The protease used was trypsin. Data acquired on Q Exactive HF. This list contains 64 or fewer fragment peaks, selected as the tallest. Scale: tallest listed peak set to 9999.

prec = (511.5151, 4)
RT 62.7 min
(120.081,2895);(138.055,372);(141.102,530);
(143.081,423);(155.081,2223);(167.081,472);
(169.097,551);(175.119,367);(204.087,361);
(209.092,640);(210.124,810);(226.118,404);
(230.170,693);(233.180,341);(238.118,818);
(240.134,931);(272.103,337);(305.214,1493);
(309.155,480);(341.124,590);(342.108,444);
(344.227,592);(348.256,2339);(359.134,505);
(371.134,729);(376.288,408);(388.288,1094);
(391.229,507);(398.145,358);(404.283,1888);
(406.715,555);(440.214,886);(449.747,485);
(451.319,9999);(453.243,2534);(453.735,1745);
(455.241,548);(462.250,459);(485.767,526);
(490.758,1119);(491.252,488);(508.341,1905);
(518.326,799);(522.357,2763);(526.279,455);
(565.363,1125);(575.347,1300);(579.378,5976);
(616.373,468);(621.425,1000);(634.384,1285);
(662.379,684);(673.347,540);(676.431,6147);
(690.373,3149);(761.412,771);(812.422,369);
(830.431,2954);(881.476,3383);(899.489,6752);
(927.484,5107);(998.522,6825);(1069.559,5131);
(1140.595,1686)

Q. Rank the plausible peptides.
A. [TMTpro]-VNGDAS[Phospho]PAAAEPGAK[TMTpro] [almost certain]

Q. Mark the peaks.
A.
141.102,internal PA-CO
143.081,internal AA
155.081,internal PG
169.097,internal PA
226.118,internal PGA
240.134,internal PAA
305.214,intact tag
376.288,a1
404.283,b1
440.214,internal PAAAE
451.319,y1
518.326,b2
522.357,y2
575.347,b3
579.378,y3
662.379,a4
673.347,b4-NH3
676.431,y4
690.373,b4
761.412,b5
830.431,b6-H3PO4
927.484,b7-H3PO4
998.522,b8-H3PO4
1069.559,b9-H3PO4
1140.595,b10-H3PO4